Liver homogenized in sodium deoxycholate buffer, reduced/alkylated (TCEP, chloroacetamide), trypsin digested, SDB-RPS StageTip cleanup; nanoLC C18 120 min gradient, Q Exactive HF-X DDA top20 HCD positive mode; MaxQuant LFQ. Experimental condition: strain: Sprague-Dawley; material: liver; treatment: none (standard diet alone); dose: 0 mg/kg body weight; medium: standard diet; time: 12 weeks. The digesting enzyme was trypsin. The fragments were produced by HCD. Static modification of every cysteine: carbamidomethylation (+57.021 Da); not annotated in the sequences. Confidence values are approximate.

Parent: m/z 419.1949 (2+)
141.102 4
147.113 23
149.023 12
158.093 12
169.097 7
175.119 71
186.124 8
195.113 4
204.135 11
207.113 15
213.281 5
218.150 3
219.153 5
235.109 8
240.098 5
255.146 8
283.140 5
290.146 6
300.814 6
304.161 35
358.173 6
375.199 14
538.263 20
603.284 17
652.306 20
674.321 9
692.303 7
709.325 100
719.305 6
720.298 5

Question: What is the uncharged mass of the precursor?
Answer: The expression (m/z − 1.00728) × 2 evaluates to 836.375 Da.

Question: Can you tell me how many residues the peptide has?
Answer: 7 residues long.

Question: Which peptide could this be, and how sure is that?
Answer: QGNYAER
Conf.: 99%

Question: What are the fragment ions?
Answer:
709.33: y6+
175.12: y1+
304.16: y2+
652.31: y5+
538.26: y4+
207.11: internal YA-CO
375.20: y3+
158.09: a2+
235.11: internal YA
692.30: y6-NH3+
358.17: y3-NH3+

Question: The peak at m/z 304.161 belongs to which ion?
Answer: Peak at m/z 304.161, assigned y2+: the last 2 residues (ER), charge 1+.